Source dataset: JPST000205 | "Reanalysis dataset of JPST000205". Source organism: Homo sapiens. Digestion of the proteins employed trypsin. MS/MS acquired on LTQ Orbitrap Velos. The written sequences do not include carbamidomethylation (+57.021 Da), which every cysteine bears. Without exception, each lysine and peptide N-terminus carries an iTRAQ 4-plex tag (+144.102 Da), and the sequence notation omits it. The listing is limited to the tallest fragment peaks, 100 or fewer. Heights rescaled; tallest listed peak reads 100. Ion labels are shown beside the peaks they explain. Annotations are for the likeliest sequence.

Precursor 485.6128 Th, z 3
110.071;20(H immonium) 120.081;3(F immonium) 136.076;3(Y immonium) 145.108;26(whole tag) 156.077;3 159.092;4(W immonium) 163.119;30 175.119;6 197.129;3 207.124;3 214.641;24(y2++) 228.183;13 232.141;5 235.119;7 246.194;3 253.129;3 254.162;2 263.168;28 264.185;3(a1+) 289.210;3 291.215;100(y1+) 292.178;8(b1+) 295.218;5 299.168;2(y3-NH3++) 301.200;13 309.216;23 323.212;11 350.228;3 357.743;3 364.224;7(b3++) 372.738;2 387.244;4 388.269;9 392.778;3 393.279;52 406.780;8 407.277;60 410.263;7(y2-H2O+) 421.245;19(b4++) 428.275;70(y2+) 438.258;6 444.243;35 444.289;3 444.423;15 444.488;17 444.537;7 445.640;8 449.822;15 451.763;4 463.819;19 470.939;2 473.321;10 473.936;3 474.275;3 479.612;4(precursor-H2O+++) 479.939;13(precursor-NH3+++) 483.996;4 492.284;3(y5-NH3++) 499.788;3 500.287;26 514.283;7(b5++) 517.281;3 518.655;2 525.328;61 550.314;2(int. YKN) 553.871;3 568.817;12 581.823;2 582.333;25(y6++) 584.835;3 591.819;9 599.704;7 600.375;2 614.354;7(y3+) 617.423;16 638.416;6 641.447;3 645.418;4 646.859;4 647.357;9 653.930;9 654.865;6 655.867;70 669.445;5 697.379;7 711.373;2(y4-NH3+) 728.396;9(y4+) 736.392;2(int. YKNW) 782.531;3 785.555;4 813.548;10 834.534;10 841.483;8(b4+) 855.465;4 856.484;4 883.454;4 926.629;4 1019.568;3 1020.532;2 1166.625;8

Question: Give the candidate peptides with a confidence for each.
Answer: FYKNWHK
Confidence: 0.98
Further peaks fit a co-eluting peptide: SLKPVLPHK (3+), giving y3+ 525.328, b3+ 617.423, y4+ 638.416, b5+ 813.548, y6+ 834.534, b6+ 926.629